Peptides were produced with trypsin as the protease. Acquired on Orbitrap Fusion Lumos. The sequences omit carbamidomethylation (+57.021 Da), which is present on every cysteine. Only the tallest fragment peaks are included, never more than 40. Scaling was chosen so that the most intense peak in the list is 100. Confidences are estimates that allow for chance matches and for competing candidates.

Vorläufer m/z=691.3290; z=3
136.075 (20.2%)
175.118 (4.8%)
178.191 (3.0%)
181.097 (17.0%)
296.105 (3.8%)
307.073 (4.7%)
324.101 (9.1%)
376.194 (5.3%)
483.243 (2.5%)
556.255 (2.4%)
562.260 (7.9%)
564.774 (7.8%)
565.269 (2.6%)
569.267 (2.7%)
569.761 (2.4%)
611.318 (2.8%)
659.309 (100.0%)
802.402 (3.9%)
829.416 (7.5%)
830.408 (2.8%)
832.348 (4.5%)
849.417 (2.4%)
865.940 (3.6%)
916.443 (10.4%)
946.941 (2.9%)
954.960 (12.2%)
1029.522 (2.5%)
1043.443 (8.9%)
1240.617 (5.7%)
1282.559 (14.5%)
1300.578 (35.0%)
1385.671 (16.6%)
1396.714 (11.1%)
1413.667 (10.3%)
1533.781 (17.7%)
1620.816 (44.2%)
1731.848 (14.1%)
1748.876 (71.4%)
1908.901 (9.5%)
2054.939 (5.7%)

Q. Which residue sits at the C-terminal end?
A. Arginine (R).

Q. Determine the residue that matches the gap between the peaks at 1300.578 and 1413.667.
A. Spacing 113.089 -> leucine or isoleucine (L/I), residue mass 113.084.

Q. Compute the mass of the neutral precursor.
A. That works out to 2070.965 Da: (m/z − 1.00728) × 3.

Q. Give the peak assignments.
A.
136.075 → Y immonium
175.118 → y1
296.105 → a2
324.101 → b2
376.194 → y3
562.260 → y5
569.761 → b9-18^2+
659.309 → y6
802.402 → y15-17^2+
829.416 → y8
832.348 → b6
865.940 → y16-18^2+
916.443 → y9
954.960 → y17^2+
1029.522 → y10
1043.443 → b8
1240.617 → y12
1282.559 → b11-18
1300.578 → b11
1385.671 → a12
1396.714 → y13
1413.667 → b12
1533.781 → y14
1620.816 → y15
1731.848 → y16-17
1748.876 → y16
1908.901 → y17

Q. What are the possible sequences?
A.
1) YCQSHRPNLSGIPGESNR: 99%

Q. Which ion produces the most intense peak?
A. Ion: y6. m/z: 659.309. Corresponds to the last 6 residues (PGESNR), charge 1+.

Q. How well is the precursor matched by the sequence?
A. -0.1 ppm, based on a calculated m/z of 691.3291.

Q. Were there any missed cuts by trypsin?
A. No missed cleavages.